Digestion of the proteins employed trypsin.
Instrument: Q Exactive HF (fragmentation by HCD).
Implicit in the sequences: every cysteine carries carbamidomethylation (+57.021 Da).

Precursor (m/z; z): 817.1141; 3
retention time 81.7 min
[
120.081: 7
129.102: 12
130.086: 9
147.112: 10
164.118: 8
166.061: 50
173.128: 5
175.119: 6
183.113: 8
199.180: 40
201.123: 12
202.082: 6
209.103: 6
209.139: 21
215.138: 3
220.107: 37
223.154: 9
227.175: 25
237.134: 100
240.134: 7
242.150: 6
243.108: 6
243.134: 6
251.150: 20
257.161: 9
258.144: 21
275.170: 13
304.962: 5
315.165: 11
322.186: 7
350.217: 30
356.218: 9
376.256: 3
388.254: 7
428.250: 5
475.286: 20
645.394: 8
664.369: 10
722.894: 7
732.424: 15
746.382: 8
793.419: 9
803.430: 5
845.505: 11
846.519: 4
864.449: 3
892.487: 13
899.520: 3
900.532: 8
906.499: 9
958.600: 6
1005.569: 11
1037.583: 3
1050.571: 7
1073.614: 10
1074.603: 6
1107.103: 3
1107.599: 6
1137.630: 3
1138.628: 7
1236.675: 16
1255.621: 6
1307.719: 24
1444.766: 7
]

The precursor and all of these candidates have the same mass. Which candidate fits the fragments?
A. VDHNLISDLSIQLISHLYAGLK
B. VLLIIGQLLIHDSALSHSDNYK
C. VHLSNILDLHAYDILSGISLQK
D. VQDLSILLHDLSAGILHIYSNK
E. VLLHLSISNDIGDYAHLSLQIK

VHLSNILDLHAYDILSGISLQK, labeled C. Count of matched b and y ions: 2 for A, 1 for B, 21 for C, 1 for D and 2 for E.

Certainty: firm
Ion assignments: 237.134 -> b2; 199.180 -> internal-IL-CO; 350.217 -> b3; 227.175 -> internal-IL; 1307.719 -> y12; 258.144 -> y2-NH3; 209.139 -> a2; 251.150 -> internal-HL; 475.286 -> y4; 1236.675 -> y11; 732.424 -> y7; 275.170 -> y2; 892.487 -> b8; 129.102 -> y1-H2O; 201.123 -> internal-LS; 1005.569 -> b9; 315.165 -> internal-LSN; 845.505 -> y8; 147.112 -> y1; 1073.614 -> y10; 664.369 -> b6; 257.161 -> y2-H2O; 223.154 -> internal-HL-CO; 130.086 -> y1-NH3; 746.382 -> b13^2; 183.113 -> internal-LS-H2O; 645.394 -> y6; 1444.766 -> y13; 388.254 -> y3; 322.186 -> internal-LHA; 722.894 -> y13^2; 1050.571 -> y19^2; 202.082 -> internal-SN; 1107.599 -> y20^2 M+1; 242.150 -> internal-LQ; 209.103 -> internal-HA; 958.600 -> y9; 173.128 -> internal-LS-CO; 428.250 -> internal-LSNI; 1107.103 -> y20^2